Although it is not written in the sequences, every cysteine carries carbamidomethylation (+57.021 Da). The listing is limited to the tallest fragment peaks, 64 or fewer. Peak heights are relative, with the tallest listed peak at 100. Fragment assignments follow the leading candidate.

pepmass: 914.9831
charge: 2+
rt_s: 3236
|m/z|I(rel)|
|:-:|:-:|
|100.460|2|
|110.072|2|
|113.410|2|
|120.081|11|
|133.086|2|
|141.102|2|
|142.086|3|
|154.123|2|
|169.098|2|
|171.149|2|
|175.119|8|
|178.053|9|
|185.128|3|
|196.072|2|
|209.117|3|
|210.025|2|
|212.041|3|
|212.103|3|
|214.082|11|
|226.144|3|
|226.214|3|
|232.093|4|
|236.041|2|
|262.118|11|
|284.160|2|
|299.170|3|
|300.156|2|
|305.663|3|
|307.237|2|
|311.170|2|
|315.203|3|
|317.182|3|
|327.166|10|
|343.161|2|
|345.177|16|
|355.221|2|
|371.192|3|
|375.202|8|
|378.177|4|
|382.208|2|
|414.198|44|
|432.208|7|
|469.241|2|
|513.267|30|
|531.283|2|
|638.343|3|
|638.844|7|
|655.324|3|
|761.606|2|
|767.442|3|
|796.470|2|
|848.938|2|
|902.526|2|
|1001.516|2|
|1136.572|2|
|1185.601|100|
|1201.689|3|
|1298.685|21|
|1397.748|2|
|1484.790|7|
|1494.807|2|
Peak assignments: 175.119 = y1, 1001.516 = y8, 1185.601 = y10, 1397.748 = y12, 1484.790 = y13, 232.093 = b2, 345.177 = b3, 432.208 = b4, 531.283 = b5, 1298.685 = b12, 214.082 = b2-H2O, 327.166 = b3-H2O, 414.198 = b4-H2O, 513.267 = b5-H2O, 317.182 = a3, 469.241 = int(PSGVQ), 655.324 = int(PSGVQW)
Best match: [Carbamyl]-STLSVIPSGVQWIQDR
Confidence in the match: very likely
Monoisotopic mass: 1827.9479 Da
Precursor mass error: +2.0 ppm
Share of listed intensity explained: 65%
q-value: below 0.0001
Protein: Sulfide:quinone oxidoreductase, mitochondrial (Sqor, Q9R112)
Species: Mus musculus
Observed mass: 1827.952 Da

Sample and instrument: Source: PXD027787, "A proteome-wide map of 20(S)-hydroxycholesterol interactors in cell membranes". The sample material stems from Mus musculus. Biotinylated probe pulldowns from NIH3T3 cell lysates; on-bead reduction, alkylation and trypsin digestion; C18 stage-tip desalting; TMT6/TMT10 labelling or label-free; Orbitrap Eclipse with real-time search and Q Exactive HF. Sample details: strain: NIH3T3; material: cell lysate; extract: biotinylated 20(S)-hydroxycholesterol probe pulldown. Protein cleavage by trypsin. The technique used to fragment the peptides was HCD.